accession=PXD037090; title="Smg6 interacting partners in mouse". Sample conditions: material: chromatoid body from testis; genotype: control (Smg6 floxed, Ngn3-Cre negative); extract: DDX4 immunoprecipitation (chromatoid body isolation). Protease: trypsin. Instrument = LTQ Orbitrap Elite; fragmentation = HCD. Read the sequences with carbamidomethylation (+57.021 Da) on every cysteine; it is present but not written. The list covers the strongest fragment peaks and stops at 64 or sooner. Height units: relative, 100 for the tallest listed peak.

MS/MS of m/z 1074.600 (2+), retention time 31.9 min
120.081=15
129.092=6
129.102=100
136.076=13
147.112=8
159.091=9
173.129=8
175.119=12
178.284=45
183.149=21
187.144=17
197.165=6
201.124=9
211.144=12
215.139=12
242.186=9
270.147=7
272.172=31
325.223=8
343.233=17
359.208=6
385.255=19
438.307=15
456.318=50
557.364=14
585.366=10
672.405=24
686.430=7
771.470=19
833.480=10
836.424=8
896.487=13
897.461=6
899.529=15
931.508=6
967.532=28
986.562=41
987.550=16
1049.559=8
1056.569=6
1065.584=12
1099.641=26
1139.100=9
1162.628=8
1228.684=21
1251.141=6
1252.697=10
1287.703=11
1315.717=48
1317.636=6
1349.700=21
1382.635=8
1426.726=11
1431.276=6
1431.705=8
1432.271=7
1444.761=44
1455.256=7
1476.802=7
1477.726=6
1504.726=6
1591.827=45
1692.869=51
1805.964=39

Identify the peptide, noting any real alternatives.
1. TLKLTFESELSQVSSIIPR, 99%

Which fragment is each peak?
y1 at 175.119; y2 at 272.172; y3 at 385.255; y5 at 585.366; y6 at 672.405; y7 at 771.470; y8 at 899.529; y9 at 986.562; y10 at 1099.641; y11 at 1228.684; y12 at 1315.717; y13 at 1444.761; y14 at 1591.827; y15 at 1692.869; y16 at 1805.964; y17^2 at 967.532; b2 at 215.139; b3 at 343.233; b4 at 456.318; b5 at 557.364; b7 at 833.480; b9 at 1049.559; b10 at 1162.628; b13 at 1476.802; b18^2 at 987.550; b3-H2O at 325.223; b4-H2O at 438.307; b6-H2O at 686.430; a2 at 187.144; precursor-H2O^2 at 1065.584; internal-LS-CO at 173.129; internal-IP-CO at 183.149; internal-LS at 201.124; internal-IP at 211.144; internal-LK at 242.186; F immonium at 120.081

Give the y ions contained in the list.
y1, y2, y3, y5, y6, y7, y8, y9, y10, y11, y12, y13, y14, y15, y16 and y17.

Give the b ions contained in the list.
b2, b3, b4, b5, b7, b9, b10, b13 and b18.

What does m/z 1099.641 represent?
The ion observed at m/z 1099.641 is y10. It represents the last 10 residues (LSQVSSIIPR), charge 1+.